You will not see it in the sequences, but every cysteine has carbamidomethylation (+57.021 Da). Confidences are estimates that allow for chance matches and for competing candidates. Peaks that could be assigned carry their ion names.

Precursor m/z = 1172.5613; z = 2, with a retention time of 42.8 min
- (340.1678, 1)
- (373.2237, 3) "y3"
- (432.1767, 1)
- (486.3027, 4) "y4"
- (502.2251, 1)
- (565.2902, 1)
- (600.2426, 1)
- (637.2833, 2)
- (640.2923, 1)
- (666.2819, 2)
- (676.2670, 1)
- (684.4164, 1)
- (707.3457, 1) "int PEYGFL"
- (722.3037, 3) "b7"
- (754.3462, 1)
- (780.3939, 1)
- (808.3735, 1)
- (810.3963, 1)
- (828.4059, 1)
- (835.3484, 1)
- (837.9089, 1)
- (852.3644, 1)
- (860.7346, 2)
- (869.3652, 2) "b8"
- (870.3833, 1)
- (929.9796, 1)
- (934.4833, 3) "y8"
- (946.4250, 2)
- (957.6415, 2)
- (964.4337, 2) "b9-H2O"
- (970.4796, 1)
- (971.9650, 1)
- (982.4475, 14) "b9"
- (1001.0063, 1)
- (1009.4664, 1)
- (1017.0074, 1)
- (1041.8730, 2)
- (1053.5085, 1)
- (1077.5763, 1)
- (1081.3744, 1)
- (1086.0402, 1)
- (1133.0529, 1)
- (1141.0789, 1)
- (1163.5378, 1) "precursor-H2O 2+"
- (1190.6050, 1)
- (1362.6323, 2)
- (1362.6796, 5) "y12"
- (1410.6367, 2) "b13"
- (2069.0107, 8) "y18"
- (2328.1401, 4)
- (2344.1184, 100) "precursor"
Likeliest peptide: SSTPEYGFLPTTEPM(ox)GFLPTR
Est. probability: 90%
Mass error: -0.5 ppm
From protein: Amidase family protein (CCNA_01384, A0A0H3C7T1)
Protein positions: 146-166
Protein's organism: Caulobacter vibrioides
Precursor neutral mass: 2343.108 Da
Order taken from the database: S1-T3, P4-G7, P10-E13, P14-F17, P19-R21

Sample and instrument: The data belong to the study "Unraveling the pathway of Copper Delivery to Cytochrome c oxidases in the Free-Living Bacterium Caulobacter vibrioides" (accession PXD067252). The sample was obtained from Caulobacter vibrioides NA1000. The sample: strain: NA1000; material: whole cells. Protein digestion was performed with trypsin. Instrument = timsTOF Pro.